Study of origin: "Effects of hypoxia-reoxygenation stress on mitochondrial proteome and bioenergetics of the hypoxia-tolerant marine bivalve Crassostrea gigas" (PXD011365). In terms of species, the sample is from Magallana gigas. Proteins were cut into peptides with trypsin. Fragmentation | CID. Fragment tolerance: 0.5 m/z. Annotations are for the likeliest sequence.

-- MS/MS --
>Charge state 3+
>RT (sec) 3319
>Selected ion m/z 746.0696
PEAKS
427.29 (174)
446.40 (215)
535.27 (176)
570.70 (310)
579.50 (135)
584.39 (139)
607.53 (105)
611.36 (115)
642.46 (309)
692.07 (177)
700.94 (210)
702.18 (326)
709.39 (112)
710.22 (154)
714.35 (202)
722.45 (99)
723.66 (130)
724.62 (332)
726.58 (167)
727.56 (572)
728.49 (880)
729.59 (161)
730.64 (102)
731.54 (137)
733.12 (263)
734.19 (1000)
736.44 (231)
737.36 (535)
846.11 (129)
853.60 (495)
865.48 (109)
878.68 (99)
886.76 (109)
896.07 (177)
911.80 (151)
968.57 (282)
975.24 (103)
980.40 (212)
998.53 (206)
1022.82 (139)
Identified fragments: 446.40 (y4) | 642.46 (y6) | 853.60 (y8) | 427.29 (y8++) | 968.57 (y9) | 584.39 (y11++) | 998.53 (b10) | 535.27 (b11++) | 570.70 (b12++) | 896.07 (b18++) | 975.24 (b20++) | 1022.82 (b21-H2O++)
Ranked matches:
#1 QPVSSSVITVAAQDPNPVGTIR [probable]
Formula: C96H162N28O33
Calculated monoisotopic mass: 2235.1859 Da
Mass error: +0.5 ppm
Bonds covered: 8 of 21
Precursor neutral mass: 2235.187 Da